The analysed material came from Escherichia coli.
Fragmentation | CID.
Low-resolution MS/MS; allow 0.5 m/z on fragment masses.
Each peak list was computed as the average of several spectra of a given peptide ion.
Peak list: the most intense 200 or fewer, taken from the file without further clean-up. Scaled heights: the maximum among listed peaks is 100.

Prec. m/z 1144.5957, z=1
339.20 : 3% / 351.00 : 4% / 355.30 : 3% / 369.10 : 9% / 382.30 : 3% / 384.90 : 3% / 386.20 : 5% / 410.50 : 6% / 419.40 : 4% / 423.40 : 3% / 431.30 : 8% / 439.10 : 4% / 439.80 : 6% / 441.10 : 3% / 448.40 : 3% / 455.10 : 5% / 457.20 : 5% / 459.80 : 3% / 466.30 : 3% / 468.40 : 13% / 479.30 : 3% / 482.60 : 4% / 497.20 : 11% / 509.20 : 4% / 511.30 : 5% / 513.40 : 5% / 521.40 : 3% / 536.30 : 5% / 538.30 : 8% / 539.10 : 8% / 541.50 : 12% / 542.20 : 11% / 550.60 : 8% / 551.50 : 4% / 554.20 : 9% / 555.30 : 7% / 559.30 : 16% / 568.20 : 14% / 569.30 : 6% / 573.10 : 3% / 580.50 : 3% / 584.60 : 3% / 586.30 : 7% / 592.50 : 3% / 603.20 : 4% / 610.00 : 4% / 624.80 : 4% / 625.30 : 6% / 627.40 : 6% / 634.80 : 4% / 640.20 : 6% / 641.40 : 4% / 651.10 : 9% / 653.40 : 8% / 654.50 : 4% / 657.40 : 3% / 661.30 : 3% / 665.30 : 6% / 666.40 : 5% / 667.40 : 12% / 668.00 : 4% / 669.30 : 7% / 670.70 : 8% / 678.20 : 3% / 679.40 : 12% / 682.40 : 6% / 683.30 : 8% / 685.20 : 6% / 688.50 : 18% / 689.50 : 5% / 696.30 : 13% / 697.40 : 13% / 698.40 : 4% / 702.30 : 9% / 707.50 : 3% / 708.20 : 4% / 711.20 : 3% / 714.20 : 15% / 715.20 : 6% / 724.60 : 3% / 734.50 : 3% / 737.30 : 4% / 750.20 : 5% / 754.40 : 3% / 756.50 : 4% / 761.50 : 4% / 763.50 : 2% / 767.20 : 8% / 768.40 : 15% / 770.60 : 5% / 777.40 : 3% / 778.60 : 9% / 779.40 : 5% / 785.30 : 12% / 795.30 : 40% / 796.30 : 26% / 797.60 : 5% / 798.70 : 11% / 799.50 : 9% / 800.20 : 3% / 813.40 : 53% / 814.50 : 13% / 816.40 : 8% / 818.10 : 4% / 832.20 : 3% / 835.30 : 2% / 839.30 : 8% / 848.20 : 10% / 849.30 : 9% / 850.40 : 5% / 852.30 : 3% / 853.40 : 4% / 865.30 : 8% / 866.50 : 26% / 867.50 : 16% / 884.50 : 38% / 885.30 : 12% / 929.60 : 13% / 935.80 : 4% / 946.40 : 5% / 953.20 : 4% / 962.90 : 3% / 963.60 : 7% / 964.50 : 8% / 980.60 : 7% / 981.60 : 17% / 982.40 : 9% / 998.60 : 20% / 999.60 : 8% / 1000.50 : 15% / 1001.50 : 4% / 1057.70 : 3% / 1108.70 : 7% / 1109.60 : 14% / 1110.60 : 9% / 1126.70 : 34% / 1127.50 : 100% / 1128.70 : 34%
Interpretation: SGALQEQVANK (very high)
Chemical formula: C47H81N15O18
Monoisotopic mass: 1143.5884 Da
Share of listed intensity explained: 42%
Protein: Methionine--tRNA ligase (metG, P00959)
Location: 208-218
Protein's organism: Escherichia coli
Annotated peaks: 431.30 (y4); 559.30 (y5); 568.20 (b6-H2O); 569.30 (b6-H2O 13C); 688.50 (y6); 689.50 (y6 13C); 696.30 (b7-H2O); 714.20 (b7); 715.20 (b7 13C); 795.30 (b8-H2O); 796.30 (b8-H2O 13C); 813.40 (b8); 814.50 (b8 13C); 816.40 (y7); 866.50 (b9-H2O); 867.50 (b9-H2O 13C); 884.50 (b9); 929.60 (y8); 998.60 (b10); 999.60 (b10 13C); 1000.50 (y9); 1001.50 (y9 13C); 1126.70 (p-H2O); 1127.50 (p-NH3)